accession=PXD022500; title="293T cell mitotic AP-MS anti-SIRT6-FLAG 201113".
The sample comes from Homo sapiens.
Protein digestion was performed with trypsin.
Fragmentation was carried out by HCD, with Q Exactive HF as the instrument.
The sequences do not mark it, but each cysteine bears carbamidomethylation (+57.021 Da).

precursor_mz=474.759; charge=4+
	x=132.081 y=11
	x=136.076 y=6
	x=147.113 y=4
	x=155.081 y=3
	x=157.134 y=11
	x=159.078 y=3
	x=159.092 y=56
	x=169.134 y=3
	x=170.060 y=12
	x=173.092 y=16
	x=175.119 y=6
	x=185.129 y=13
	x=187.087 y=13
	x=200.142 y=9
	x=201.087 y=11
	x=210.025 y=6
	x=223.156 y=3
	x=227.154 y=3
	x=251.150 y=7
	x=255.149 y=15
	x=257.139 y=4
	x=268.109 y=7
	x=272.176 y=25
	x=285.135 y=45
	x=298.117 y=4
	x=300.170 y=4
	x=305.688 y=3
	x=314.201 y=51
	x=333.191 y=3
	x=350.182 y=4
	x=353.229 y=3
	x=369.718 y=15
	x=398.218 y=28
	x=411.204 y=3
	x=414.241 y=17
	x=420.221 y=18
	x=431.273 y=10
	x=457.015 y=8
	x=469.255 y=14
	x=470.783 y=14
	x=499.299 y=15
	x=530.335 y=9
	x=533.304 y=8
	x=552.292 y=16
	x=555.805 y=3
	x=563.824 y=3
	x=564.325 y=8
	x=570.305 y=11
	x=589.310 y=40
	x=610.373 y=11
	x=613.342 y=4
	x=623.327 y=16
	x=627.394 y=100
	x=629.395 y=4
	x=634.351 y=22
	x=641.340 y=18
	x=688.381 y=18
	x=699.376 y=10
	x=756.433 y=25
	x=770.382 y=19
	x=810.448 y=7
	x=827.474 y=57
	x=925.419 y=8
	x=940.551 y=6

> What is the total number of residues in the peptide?
Residues: 16.

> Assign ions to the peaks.
147.113 y1 +K, 431.273 y3 +RQ, 627.394 y5 +PV, 314.201 y5++, 756.433 y6 +E, 827.474 y7 +A, 414.241 y7++, 940.551 y8 +I, 470.783 y8++, 563.824 y9++ +W, 285.135 b2 +FH, 398.218 b3 +L, 469.255 b4 +A, 570.305 b5 +T, 641.340 b6 +A, 770.382 b7 +E, 610.373 y5-NH3, 305.688 y5-NH3++, 369.718 y6-H2O++, 810.448 y7-NH3, 552.292 b5-H2O, 623.327 b6-H2O, 257.139 a2, 613.342 a6, 155.081 int. AT-H2O, 157.134 int. LA-CO, 173.092 int. AT, 185.129 int. LA, 201.087 int. AE, 223.156 int. HL-CO, 251.150 int. HL, 272.176 int. WI-CO, 300.170 int. WI, 353.229 int. PVR, 159.092 imm W

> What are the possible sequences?
FHLATAEWIAEPVRQK, probability 99%

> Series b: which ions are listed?
b2, b3, b4, b5, b6 and b7.

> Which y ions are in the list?
y1, y3, y5, y6, y7, y8 and y9.